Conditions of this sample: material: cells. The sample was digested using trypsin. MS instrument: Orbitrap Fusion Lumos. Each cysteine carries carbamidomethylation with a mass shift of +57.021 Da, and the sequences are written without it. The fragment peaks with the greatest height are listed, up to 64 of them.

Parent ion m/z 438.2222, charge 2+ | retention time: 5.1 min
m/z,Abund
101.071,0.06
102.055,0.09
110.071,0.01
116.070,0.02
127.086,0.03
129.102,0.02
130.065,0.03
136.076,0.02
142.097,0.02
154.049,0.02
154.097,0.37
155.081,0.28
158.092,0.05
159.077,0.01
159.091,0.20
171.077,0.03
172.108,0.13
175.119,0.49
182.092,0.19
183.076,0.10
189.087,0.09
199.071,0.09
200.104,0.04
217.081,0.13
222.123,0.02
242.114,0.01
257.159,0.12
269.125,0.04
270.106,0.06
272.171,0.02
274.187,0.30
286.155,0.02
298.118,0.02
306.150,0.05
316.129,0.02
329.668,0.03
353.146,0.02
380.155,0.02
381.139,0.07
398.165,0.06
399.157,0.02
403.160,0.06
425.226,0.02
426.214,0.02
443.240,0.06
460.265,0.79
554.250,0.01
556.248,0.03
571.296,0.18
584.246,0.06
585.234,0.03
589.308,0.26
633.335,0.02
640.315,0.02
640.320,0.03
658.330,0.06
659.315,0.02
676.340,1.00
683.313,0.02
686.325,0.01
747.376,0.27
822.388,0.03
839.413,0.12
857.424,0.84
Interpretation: QASEWVR
P(correct): 0.99
PTMs: none | Molecular formula: C38H58N12O12 | Intensity explained: 70% | Cleavages seen: 6 of 6 | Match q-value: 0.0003 | Order taken from the database: none
Peak assignments: a1+ (101.071) | E immonium (102.055) | y1-NH3+ (158.092) | internal AS (159.077) | W immonium (159.091) | a2+ (172.108) | y1+ (175.119) | b2-H2O+ (182.092) | b2-NH3+ (183.076) | internal SE-CO (189.087) | internal SE-H2O (199.071) | b2+ (200.104) | internal SE (217.081) | y2-NH3+ (257.159) | b3-H2O+ (269.125) | b3-NH3+ (270.106) | y2+ (274.187) | y4-H2O++ (286.155) | internal EW-H2O (298.118) | internal EW (316.129) | y5-H2O++ (329.668) | b4-H2O+ (398.165) | internal SEW (403.160) | y3-NH3+ (443.240) | y3+ (460.265) | y4-H2O+ (571.296) | b5-H2O+ (584.246) | b5-NH3+ (585.234) | y4+ (589.308) | y5-H2O+ (658.330) | y5-NH3+ (659.315) | y5+ (676.340) | b6-H2O+ (683.313) | y6+ (747.376)